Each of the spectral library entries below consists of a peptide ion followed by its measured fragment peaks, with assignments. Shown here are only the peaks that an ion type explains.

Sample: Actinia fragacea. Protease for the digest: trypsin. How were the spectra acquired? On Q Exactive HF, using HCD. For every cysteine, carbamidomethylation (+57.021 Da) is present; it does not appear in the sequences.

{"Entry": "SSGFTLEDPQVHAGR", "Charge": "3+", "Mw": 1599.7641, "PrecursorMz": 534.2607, "Mz": [102.055, 110.071, 120.080, 129.065, 147.076, 157.060, 175.070, 175.118, 187.143, 214.081, 215.138, 226.117, 232.092, 303.176, 382.709, 440.234, 539.301, 764.411, 879.437, 1008.480], "y": [28, 33, 76, 14, 36, 21, 21, 30, 63, 36, 54, 22, 15, 21, 85, 50, 33, 100, 22, 32], "label": ["imm E", "imm H", "imm F", "internal-AG", "a2", "b2-H2O", "b2", "y1", "internal-TL-CO", "b3-H2O", "internal-TL", "internal-PQ", "b3", "y3", "y7^2+", "y4", "y5", "y7", "y8", "y9"]}
Confidence: 0.99

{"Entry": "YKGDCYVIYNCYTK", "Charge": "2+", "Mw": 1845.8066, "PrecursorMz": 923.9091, "Mz": [129.103, 136.076, 147.113, 248.161, 292.165, 438.144, 571.251, 685.295, 787.306, 842.374, 842.881, 848.359, 886.383, 961.443, 999.455, 1060.511, 1383.607, 1555.647], "y": [100, 30, 10, 16, 14, 9, 14, 13, 10, 14, 18, 47, 13, 34, 13, 18, 10, 36], "label": ["y1-H2O", "imm Y", "y1", "y2", "b2", "internal-YNC", "y4", "y5", "b6", "y13^2+", "y13^2+ iso1", "y6", "b7", "y7", "b8", "y8", "y10", "y12"]}
Confidence: 0.99

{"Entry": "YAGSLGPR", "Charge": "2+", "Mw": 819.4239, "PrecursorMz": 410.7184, "Mz": [136.075, 173.128, 175.118, 201.122, 207.112, 235.107, 255.144, 312.164, 329.192, 442.275, 529.307, 586.327, 657.364], "y": [100, 6, 15, 4, 40, 11, 6, 7, 9, 7, 4, 68, 41], "label": ["imm Y", "internal-SL-CO", "y1", "internal-SL", "a2", "b2", "y2-NH3", "y3-NH3", "y3", "y4", "y5", "y6", "y7"]}
Confidence: 0.99

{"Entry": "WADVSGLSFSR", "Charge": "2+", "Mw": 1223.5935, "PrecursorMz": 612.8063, "Mz": [120.081, 159.092, 175.119, 187.108, 230.129, 235.108, 258.124, 373.151, 666.357, 753.388, 852.458, 967.484, 1038.521], "y": [100, 94, 32, 18, 46, 19, 24, 38, 40, 96, 43, 91, 46], "label": ["imm F", "imm W", "y1", "internal-VS", "a2", "internal-SF", "b2", "b3", "y6", "y7", "y8", "y9", "y10"]}
Confidence: 0.99

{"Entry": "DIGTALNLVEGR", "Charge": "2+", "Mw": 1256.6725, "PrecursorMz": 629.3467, "Mz": [171.113, 175.119, 185.165, 201.124, 213.160, 229.119, 232.141, 286.140, 361.184, 399.224, 440.215, 460.251, 573.335, 687.379, 800.462, 871.499, 972.545, 1011.560, 1029.568], "y": [7, 10, 11, 100, 8, 22, 13, 49, 13, 17, 11, 15, 14, 36, 29, 29, 9, 9, 59], "label": ["internal-IG", "y1", "internal-LV-CO", "a2", "internal-LV", "b2", "y2", "b3", "y3", "internal-LVEG", "b5-H2O", "y4", "y5", "y6", "y7", "y8", "y9", "y10-H2O", "y10"]}
Confidence: 0.99